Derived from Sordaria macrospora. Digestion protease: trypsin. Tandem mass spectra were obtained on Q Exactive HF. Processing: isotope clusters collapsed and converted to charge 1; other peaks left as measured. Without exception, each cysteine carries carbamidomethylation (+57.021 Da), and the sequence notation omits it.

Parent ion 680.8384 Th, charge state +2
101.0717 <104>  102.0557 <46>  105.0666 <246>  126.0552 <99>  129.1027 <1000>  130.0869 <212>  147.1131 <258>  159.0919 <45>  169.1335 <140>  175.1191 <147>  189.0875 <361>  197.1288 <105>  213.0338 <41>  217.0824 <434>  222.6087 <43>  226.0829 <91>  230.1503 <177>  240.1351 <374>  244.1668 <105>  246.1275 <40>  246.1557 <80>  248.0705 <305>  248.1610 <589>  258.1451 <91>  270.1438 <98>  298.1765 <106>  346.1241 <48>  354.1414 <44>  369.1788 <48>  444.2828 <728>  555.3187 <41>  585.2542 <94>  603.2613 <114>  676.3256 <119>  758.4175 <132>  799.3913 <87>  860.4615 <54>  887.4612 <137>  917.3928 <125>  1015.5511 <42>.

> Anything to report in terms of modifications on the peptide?
No, there is none to report.

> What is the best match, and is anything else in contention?
SEEKEWQPVTK
Assignment confidence: near certain, 99%
Other candidates: none in contention

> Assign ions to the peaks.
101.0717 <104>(immonium Q)  102.0557 <46>(immonium E)  105.0666 <246>(n/a)  126.0552 <99>(n/a)  129.1027 <1000>(y1-H2O+)  130.0869 <212>(y1-NH3+)  147.1131 <258>(y1+)  159.0919 <45>(immonium W)  169.1335 <140>(internal PV-CO)  175.1191 <147>(n/a)  189.0875 <361>(a2+)  197.1288 <105>(internal PV)  213.0338 <41>(n/a)  217.0824 <434>(b2+)  222.6087 <43>(n/a)  226.0829 <91>(n/a)  230.1503 <177>(y2-H2O+)  240.1351 <374>(internal EK-H2O)  244.1668 <105>(n/a)  246.1275 <40>(n/a)  246.1557 <80>(n/a)  248.0705 <305>(n/a)  248.1610 <589>(y2+)  258.1451 <91>(internal EK)  270.1438 <98>(n/a)  298.1765 <106>(internal PVT)  346.1241 <48>(b3+)  354.1414 <44>(n/a)  369.1788 <48>(n/a)  444.2828 <728>(y4+)  555.3187 <41>(y5-NH3+)  585.2542 <94>(b5-H2O+)  603.2613 <114>(b5+)  676.3256 <119>(n/a)  758.4175 <132>(y6+)  799.3913 <87>(n/a)  860.4615 <54>(n/a)  887.4612 <137>(y7+)  917.3928 <125>(b7+)  1015.5511 <42>(y8+).

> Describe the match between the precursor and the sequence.
theoretical_mz=680.8408; error=-3.5 ppm.

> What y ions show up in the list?
y1, y2, y4, y6, y7 and y8.